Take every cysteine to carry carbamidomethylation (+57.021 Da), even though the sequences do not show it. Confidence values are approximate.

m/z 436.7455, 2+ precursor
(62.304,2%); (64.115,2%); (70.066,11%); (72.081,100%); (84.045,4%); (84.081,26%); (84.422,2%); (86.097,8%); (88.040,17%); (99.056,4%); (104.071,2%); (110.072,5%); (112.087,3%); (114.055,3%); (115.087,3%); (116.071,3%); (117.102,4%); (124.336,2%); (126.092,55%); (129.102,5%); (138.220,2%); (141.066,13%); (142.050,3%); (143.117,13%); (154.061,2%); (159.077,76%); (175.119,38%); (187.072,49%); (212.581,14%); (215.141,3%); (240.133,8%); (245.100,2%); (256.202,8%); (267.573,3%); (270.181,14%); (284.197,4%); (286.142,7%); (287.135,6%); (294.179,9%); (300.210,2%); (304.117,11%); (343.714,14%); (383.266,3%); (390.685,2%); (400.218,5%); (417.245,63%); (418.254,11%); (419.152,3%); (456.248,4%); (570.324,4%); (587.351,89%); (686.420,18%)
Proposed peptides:
#1 DAVK(+42.01)LER, probability 0.90
PTMs: acetylation on K4
Formula: C37H65N11O13
Error: +0.1 ppm
Protein match: Transaldolase (TALDO1, P37837)
Protein positions: 318-324
Organism: Homo sapiens
Precursor neutral mass: 871.476 Da
What each peak is: 175.119 is y1 | 417.245 is y3 | 587.351 is y4 | 294.179 is y4^2+ | 686.420 is y5 | 343.714 is y5^2+ | 187.072 is b2 | 286.142 is b3 | 456.248 is b4 | 287.135 is y2-NH3 | 400.218 is y3-NH3 | 570.324 is y4-NH3 | 88.040 is a1 | 159.077 is a2 | 256.202 is internal K(+42.01)L-CO | 270.181 is internal VK(+42.01) | 284.197 is internal K(+42.01)L | 383.266 is internal VK(+42.01)L | 72.081 is imm V | 84.045 is imm E-H2O | 86.097 is imm L/I | 112.087 is imm R-NH3 | 126.092 is imm K(ac)-NH3 | 143.117 is imm K(ac)

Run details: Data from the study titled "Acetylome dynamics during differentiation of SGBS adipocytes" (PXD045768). The specimen is from Homo sapiens. Urea lysis, reduction/alkylation, tryptic digestion, acetyl-lysine peptide immunoaffinity enrichment (PTMScan); label-free nanoLC C18 170 min gradient, Q Exactive HF positive-mode DDA top 10. Recorded for this sample: strain: SGBS; material: differentiating adipocytes (cells); treatment: adipogenic differentiation; extract: acetyl-lysine immunoaffinity enriched peptides. The protease used was trypsin. What were the spectra measured on? Q Exactive HF.